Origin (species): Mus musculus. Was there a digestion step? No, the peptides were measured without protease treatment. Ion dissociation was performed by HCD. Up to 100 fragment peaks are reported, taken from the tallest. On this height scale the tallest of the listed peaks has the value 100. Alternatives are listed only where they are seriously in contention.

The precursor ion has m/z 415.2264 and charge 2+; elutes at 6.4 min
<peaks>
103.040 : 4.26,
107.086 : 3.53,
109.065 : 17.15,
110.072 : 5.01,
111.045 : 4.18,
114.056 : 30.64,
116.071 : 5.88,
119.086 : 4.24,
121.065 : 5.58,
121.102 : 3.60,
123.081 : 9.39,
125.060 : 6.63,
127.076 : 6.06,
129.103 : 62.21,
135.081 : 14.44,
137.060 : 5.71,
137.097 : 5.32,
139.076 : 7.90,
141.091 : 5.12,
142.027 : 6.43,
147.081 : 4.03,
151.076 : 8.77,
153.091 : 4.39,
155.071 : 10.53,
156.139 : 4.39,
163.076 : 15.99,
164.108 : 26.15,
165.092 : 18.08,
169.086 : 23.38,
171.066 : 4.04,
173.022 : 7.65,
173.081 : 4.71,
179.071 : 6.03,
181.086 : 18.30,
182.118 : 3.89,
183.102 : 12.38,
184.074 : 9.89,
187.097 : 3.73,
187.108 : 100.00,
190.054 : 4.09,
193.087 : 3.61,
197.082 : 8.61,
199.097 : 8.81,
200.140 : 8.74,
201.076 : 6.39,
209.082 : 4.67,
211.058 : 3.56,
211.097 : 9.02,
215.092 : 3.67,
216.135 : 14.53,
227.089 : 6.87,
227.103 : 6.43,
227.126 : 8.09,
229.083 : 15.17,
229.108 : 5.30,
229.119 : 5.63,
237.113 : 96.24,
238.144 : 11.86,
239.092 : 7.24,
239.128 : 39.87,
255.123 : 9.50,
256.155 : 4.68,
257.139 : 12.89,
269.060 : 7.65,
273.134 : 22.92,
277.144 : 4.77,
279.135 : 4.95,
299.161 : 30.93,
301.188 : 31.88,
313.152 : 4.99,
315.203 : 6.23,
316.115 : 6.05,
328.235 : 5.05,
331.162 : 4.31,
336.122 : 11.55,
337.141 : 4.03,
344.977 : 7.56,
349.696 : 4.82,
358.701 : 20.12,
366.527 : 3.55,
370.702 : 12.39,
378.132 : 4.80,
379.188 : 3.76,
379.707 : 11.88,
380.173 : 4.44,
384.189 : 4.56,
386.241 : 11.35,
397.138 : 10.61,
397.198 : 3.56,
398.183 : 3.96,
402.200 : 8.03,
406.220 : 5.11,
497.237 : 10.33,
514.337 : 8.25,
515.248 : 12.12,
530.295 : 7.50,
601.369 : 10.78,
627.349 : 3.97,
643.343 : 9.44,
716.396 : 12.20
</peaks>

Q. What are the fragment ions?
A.
187.108  y2 +PA
315.203  y3 +K
386.241  y4 +A
514.337  y5 +K
601.369  y6 +S
301.188  y6++
716.396  y7 +D
358.701  y7++
114.056  b1 +[Acetyl]-A
229.083  b2 +D
316.115  b3 +S
515.248  b5 +KA
643.343  b6 +K
370.702  b7++ +P
349.696  y7-H2O++
497.237  b5-H2O
406.220  precursor-H2O++
313.152  DSK-H2O internal
328.235  KAK internal
331.162  DSK internal
402.200  DSKA internal

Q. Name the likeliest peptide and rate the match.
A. [Acetyl]-ADSKAKPA - confident

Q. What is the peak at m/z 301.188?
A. m/z 301.188 corresponds to y6++, i.e. the last 6 residues (SKAKPA), charge 2+.

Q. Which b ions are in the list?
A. b1, b2, b3, b5, b6 and b7.

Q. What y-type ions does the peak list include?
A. y2, y3, y4, y5, y6 and y7.